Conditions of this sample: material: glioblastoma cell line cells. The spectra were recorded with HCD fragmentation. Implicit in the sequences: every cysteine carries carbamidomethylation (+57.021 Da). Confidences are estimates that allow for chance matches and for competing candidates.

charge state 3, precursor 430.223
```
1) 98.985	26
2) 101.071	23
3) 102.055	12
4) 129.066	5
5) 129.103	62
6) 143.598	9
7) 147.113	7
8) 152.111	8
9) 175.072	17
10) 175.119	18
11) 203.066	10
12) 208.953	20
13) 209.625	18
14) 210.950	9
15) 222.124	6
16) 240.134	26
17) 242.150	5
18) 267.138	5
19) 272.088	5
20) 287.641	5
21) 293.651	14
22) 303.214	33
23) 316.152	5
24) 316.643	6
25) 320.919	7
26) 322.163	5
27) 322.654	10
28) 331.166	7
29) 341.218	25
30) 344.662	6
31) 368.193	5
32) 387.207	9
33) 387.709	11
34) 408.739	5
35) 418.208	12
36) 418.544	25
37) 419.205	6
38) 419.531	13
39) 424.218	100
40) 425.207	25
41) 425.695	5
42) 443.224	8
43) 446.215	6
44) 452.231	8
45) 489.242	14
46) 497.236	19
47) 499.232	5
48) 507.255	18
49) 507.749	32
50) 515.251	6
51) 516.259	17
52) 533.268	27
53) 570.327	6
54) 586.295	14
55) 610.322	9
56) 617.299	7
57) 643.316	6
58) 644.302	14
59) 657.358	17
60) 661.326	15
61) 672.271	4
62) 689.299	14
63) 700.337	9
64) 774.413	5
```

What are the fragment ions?
y1 (175.119), y2 (303.214), y2²⁺ (152.111), y3²⁺ (209.625), y4 (533.268), y4²⁺ (267.138), y5 (661.326), y5²⁺ (331.166), y6 (774.413), y6²⁺ (387.709), y7²⁺ (452.231), y8²⁺ (516.259), y9³⁺ (387.207), b4 (515.251), y2-NH3²⁺ (143.598), y5-H2O (643.316), y5-NH3 (644.302), y5-H2O²⁺ (322.163), y5-NH3²⁺ (322.654), y7-H2O²⁺ (443.224), y8-H2O²⁺ (507.255), y8-NH3²⁺ (507.749), b2-H2O (240.134), b3-H2O (368.193), b4-H2O (497.236), b5-H2O (610.322), a1 (102.055), precursor-H2O³⁺ (424.218), int(LQ) (242.150), imm Q (101.071)

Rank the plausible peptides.
EKQELQDDKR [99%]